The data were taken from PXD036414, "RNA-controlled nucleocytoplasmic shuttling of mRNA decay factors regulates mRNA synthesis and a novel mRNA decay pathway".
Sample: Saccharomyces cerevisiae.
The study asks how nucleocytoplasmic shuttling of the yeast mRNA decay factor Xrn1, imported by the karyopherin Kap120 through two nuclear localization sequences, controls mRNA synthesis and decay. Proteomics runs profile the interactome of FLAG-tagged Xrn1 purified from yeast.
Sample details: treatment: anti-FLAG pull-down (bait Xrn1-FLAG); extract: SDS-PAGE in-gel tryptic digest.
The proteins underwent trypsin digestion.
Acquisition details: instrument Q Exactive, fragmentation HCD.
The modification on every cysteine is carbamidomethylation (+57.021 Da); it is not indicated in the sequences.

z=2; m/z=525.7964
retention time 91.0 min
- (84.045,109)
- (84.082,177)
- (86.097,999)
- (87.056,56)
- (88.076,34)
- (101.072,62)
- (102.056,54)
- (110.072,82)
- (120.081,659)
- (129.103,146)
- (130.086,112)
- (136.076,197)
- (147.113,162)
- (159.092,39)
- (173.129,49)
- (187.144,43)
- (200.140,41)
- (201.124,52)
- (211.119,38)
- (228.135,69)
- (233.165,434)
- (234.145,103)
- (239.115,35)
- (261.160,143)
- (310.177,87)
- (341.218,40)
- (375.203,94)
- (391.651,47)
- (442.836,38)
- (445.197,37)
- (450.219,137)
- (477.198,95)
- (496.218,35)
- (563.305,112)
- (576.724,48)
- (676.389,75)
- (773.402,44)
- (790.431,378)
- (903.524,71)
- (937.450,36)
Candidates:
#1 FLNLLSESK [99%]
Mods: none
Molecular formula: C48H79N11O15
Theoretical neutral mass: 1049.5757 Da
Share of listed intensity explained: 82%
Bond coverage: 7 of 8
Source protein: Nucleolar pre-ribosomal-associated protein 2 (URB2, P47108)
Location: 290-298
Species: Saccharomyces cerevisiae
Neutral mass: 1049.578 Da
Assigned peaks: immonium L/I = 86.097, immonium F = 120.081, a2 = 233.165, y7 = 790.431, immonium K-NH3 = 84.082, y1 = 147.113, y1-H2O = 129.103, b2 = 261.160, y4 = 450.219, y5 = 563.305, y1-NH3 = 130.086, immonium E-H2O = 84.045, y2 = 234.145, b3 = 375.203, y6 = 676.389, y8 = 903.524, int(LN) = 228.135, immonium N = 87.056, immonium E = 102.056, int(LS) = 201.124, int(LS-CO) = 173.129, y7-NH3 = 773.402, int(LN-CO) = 200.140, int(LNL) = 341.218